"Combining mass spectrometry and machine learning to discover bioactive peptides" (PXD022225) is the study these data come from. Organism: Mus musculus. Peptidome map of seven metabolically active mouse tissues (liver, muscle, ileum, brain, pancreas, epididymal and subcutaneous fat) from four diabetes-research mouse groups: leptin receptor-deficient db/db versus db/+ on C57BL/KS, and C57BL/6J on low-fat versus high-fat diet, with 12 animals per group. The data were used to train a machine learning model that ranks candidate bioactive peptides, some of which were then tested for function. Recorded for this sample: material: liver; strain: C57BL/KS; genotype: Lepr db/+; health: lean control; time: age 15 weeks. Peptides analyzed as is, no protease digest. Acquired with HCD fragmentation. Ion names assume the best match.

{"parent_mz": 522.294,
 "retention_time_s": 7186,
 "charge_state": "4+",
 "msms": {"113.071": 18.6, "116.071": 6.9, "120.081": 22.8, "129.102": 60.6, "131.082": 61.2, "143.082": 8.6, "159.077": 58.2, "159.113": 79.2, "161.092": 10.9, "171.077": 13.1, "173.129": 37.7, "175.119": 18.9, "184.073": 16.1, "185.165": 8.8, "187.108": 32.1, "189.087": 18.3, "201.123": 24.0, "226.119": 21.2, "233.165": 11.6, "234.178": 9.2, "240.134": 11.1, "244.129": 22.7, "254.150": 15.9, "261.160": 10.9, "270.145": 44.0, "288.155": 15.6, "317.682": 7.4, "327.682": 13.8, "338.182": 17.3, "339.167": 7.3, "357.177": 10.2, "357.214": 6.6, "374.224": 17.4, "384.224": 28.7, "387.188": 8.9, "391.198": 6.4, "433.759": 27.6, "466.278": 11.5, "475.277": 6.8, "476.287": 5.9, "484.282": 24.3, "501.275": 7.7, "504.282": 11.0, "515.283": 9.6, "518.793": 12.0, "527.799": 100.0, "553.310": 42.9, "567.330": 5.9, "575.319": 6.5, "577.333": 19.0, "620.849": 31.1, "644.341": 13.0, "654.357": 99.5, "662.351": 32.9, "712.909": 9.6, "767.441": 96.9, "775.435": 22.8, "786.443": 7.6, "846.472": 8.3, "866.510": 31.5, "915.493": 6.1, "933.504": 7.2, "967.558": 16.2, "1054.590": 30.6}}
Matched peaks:
175.119 y1
338.182 y2
466.278 y3
553.310 y4
654.357 y5
327.682 y5(2+)
767.441 y6
384.224 y6(2+)
866.510 y7
433.759 y7(2+)
967.558 y8
484.282 y8(2+)
1054.590 y9
527.799 y9(2+)
577.333 y10(2+)
620.849 y11(2+)
712.909 y13(2+)
786.443 y14(2+)
567.330 y15(3+)
159.077 b2
387.188 b4
515.283 b5
662.351 b6
775.435 b7
846.472 b8
933.504 b9
475.277 y8-H2O(2+)
518.793 y9-H2O(2+)
254.150 b3-H2O
644.341 b6-H2O
915.493 b9-H2O
131.082 a2
159.113 internal SV-CO
161.092 internal ST-CO
171.077 internal ST-H2O
173.129 internal SL-CO
187.108 internal SV
189.087 internal ST
201.123 internal SL
233.165 internal FL-CO
244.129 internal DK
261.160 internal FL
270.145 internal VST-H2O
288.155 internal VST
357.214 internal LDK
391.198 internal DKF
504.282 internal LDKF
120.081 imm(F)
Candidate peptides:
1. ASLDKFLASVSTVLTSKYR (0.50)
2. ASLDKFIASVSTVLTSKYR (0.50)
The sequence fits with Ile and with Leu.
Neutral mass: 2085.147 Da